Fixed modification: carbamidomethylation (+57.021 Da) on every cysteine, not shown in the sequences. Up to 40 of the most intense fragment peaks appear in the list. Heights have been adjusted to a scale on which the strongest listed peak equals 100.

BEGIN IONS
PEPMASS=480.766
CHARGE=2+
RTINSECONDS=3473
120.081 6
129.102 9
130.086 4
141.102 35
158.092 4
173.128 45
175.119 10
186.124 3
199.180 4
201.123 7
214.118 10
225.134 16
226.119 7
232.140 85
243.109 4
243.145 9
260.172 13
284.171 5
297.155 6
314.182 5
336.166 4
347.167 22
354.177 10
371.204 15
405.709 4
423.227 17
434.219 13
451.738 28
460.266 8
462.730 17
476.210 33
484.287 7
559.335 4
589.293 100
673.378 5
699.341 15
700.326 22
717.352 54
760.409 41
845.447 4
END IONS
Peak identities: y1-NH3 (158.092) | a2 (173.128) | y1 (175.119) | b2 (201.123) | y3 (460.266) | y4 (559.335) | y5 (673.378) | y6 (760.409)
First choice: SISNVWVR (high)
Mods: none; Elemental formula: C43H69N13O12; Monoisotopic mass: 959.5189 Da; Explained intensity: 18%

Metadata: The sample analysed here came from Phaffia rhodozyma. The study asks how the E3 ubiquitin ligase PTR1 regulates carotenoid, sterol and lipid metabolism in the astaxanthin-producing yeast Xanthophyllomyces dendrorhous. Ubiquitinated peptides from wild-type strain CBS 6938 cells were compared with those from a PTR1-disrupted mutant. Experimental condition: strain: CBS 6938; genotype: wild type; material: cells; time: 12 h culture; extract: K-ε-GG ubiquitin remnant peptide enrichment. The peptides result from digestion with trypsin. The instrument in this experiment was Q Exactive HF-X; ions were fragmented by HCD.